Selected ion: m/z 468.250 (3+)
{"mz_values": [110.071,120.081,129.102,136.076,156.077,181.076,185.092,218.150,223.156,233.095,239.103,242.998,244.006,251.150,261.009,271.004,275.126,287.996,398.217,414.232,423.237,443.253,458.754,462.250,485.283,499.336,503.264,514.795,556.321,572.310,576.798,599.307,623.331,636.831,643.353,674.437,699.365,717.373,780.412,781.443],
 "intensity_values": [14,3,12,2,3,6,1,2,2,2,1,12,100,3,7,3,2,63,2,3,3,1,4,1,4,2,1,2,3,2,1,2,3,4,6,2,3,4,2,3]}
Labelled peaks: {"485.28": "y5+", "556.32": "y6+", "643.35": "y7+", "780.41": "y8+", "503.26": "y10++", "576.80": "y11++", "251.15": "b2+", "398.22": "b3+", "623.33": "b5+", "223.16": "a2+", "462.25": "p-H2O+++", "110.07": "immonium H", "120.08": "immonium F"}
Interpretation: HLFPQHSAPGRGV [99%]
Elemental formula: C63H95N21O16; Calculated mass: 1401.7266 Da; Matched intensity: 16%; Bond coverage: 6 of 12; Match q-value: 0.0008; Protein match: Probable E3 ubiquitin-protein ligase DTX2 (DTX2, Q86UW9); Precursor neutral mass: 1401.728 Da; Order not fixed by the main ion series: H1-L2, P4-Q5, P9-V13

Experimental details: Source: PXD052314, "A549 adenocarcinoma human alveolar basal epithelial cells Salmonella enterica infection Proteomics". Species listed for the study: Escherichia coli and Homo sapiens. Conditions of this sample: strain: A549; material: cells. Take into account that no protease digestion was applied to these peptides. Acquisition details: instrument Orbitrap Exploris 480, fragmentation HCD.